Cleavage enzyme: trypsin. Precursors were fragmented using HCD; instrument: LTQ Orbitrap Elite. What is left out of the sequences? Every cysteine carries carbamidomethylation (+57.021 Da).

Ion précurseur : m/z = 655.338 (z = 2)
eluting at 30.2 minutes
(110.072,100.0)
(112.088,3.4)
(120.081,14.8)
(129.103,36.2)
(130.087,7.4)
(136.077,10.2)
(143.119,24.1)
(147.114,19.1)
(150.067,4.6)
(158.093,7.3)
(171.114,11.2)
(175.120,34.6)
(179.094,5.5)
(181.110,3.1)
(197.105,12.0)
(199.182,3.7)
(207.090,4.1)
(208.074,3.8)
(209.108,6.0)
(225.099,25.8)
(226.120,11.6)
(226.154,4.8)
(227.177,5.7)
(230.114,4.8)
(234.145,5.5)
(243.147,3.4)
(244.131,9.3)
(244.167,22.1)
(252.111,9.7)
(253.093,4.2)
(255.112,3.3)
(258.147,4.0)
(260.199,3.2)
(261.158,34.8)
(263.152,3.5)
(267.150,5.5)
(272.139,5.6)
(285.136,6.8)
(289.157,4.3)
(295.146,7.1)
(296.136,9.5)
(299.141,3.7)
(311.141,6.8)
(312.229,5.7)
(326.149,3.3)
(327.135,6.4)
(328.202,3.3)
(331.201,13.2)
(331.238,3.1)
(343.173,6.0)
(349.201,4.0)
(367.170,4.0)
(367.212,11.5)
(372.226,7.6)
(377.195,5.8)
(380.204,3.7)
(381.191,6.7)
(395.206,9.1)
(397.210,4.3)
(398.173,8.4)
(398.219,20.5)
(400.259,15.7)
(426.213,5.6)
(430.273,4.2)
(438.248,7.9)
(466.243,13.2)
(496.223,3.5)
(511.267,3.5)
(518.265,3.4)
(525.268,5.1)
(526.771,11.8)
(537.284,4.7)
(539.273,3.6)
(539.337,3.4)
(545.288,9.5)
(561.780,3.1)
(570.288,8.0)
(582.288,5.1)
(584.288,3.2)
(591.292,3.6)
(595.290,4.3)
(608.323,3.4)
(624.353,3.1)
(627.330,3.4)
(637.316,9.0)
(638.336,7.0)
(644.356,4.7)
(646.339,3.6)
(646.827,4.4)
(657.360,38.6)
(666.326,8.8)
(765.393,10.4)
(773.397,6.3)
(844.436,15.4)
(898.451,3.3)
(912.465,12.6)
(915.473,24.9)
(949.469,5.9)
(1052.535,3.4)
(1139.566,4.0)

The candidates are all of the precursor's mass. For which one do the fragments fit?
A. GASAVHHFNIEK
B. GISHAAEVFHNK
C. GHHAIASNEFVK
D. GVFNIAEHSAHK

B
Matched b and y ions per candidate: 2 for A, 22 for B, 2 for C and 2 for D.

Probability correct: 99%
Fragment matches: 110.07 -> imm H | 120.08 -> imm F | 129.10 -> y1-H2O+ | 130.09 -> y1-NH3+ | 143.12 -> a2+ | 147.11 -> y1+ | 171.11 -> b2+ | 197.11 -> int(SH-CO) | 207.09 -> int(SH-H2O) | 225.10 -> int(SH) | 243.15 -> y2-H2O+ | 244.13 -> y2-NH3+ | 252.11 -> int(HN) | 258.15 -> b3+ | 261.16 -> y2+ | 285.14 -> int(FH) | 296.14 -> int(SHA) | 367.21 -> a4+ | 377.20 -> b4-H2O+ | 380.20 -> y3-H2O+ | 381.19 -> y3-NH3+ | 395.21 -> b4+ | 398.22 -> y3+ | 438.25 -> a5+ | 466.24 -> b5+ | 525.27 -> b10++ | 526.77 -> y9++ | 537.28 -> b6+ | 545.29 -> y4+ | 561.78 -> y10-NH3++ | 570.29 -> y10++ | 582.29 -> b11++ | 627.33 -> y5-NH3+ | 644.36 -> y5+ | 646.34 -> precursor-H2O++ | 646.83 -> precursor-NH3++ | 666.33 -> b7+ | 765.39 -> b8+ | 773.40 -> y6+ | 844.44 -> y7+ | 898.45 -> y8-NH3+ | 912.47 -> b9+ | 915.47 -> y8+ | 1052.54 -> y9+ | 1139.57 -> y10+